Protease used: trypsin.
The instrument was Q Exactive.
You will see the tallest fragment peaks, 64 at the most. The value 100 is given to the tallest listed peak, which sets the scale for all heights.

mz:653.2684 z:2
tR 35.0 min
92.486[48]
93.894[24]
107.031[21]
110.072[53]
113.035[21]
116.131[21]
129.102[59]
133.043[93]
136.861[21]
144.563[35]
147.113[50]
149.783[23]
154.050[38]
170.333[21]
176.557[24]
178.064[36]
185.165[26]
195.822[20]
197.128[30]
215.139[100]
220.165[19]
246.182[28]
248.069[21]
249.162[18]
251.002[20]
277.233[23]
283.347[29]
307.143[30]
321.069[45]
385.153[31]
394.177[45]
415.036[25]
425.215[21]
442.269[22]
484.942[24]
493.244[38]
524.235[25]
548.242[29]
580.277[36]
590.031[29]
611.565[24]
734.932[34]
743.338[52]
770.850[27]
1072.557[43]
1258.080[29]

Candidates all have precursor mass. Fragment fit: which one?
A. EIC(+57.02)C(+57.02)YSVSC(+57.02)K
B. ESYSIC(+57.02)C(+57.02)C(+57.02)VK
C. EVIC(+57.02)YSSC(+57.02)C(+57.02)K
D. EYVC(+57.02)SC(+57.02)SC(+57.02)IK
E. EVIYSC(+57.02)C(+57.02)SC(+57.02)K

A, EIC(+57.02)C(+57.02)YSVSC(+57.02)K.

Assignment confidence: 99%
Peaks accounted for: a2 215.14, immonium C(cam) 133.04, y1-H2O 129.10, y6 743.34, y1 147.11, y3 394.18, y4 493.24, y5 580.28, b3-H2O 385.15, y2 307.14